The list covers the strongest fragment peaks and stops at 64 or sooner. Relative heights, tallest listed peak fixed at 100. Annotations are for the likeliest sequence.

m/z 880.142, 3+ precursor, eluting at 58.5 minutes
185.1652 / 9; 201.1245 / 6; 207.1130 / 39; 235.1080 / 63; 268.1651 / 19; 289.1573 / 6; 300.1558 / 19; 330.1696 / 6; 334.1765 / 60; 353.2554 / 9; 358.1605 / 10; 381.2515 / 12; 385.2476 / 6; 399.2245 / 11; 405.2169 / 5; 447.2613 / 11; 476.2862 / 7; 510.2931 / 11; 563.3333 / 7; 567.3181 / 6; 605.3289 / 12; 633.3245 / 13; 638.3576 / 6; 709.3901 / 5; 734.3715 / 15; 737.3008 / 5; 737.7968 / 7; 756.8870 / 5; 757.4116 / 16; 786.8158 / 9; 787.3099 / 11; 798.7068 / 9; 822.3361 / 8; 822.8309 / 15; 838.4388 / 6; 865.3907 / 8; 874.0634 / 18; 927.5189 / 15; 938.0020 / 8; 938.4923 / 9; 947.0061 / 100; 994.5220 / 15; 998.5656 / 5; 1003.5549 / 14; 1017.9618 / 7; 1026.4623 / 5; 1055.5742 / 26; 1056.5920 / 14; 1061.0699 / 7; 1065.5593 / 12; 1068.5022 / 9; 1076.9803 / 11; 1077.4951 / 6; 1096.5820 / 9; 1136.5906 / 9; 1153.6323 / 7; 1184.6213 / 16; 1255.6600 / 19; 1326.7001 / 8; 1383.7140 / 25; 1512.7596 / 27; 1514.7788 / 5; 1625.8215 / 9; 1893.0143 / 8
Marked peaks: 207.1130 a2, 235.1080 b2, 268.1651 int(IPG), 300.1558 int(IAD), 334.1765 b3, 381.2515 int(IPGL), 399.2245 int(VIAD), 447.2613 b4, 510.2931 int(PGLIE), 563.3333 y4, 567.3181 int(PGLIEG), 605.3289 a6, 633.3245 b6, 756.8870 y15^2, 757.4116 y6, 927.5189 y8, 938.0020 y19-H2O^2, 938.4923 y19-NH3^2, 947.0061 y19^2, 998.5656 y9, 1003.5549 y20^2, 1055.5742 y10, 1061.0699 y21^2, 1096.5820 y22^2, 1184.6213 y11, 1255.6600 y12, 1326.7001 y13, 1383.7140 y14, 1512.7596 y15, 1625.8215 y16, 1893.0143 y19
Likeliest peptide: SFVIADIPGLIEGAAEGAGLGHQFLR [0.99]
Modified residues: none
Elemental formula: C120H188N32O35
Monoisotopic mass: 2637.3915 Da
Share of listed intensity explained: 68%
Bond coverage: 17 of 25

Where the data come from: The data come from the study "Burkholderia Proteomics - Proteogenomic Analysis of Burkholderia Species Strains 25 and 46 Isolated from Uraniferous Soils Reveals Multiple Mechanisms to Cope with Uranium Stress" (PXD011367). Organism of origin: Burkholderia sp. H5.7(2011). Sample conditions: strain: SRS-46; genome: SAMN08567954; material: cells; treatment: untreated (no uranium); dose: 0 µM uranium; time: 1 day; medium: 4 M medium with 0.04% yeast extract. The protease used was trypsin. Which instrument? Q Exactive.